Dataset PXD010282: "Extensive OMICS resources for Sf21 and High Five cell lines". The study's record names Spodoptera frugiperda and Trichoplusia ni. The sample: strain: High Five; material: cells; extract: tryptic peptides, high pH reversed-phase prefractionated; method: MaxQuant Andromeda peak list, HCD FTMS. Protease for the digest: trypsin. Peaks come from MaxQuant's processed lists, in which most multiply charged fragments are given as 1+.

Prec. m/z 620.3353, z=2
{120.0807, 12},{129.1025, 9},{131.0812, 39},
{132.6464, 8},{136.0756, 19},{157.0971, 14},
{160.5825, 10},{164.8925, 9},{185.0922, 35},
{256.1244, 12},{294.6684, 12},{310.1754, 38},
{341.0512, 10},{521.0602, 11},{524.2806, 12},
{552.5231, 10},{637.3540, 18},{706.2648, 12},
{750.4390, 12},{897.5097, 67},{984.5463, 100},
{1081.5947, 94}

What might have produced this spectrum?
SAPSFLLDVYK [firm, 99%]

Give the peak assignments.
310.1754 -> y2 +YK, 524.2806 -> y4 +DV, 637.3540 -> y5 +L, 750.4390 -> y6 +L, 897.5097 -> y7 +F, 984.5463 -> y8 +S, 1081.5947 -> y9 +P, 256.1244 -> b3 +SAP, 129.1025 -> y1-H2O, 131.0812 -> a2, 157.0971 -> internal-PS-CO, 185.0922 -> internal-PS, 120.0807 -> imm. F, 136.0756 -> imm. Y

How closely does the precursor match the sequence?
That is an error of +1.1 ppm, since the calculated m/z is 620.3346.

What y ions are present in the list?
y2, y4, y5, y6, y7, y8 and y9.

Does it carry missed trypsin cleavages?
None.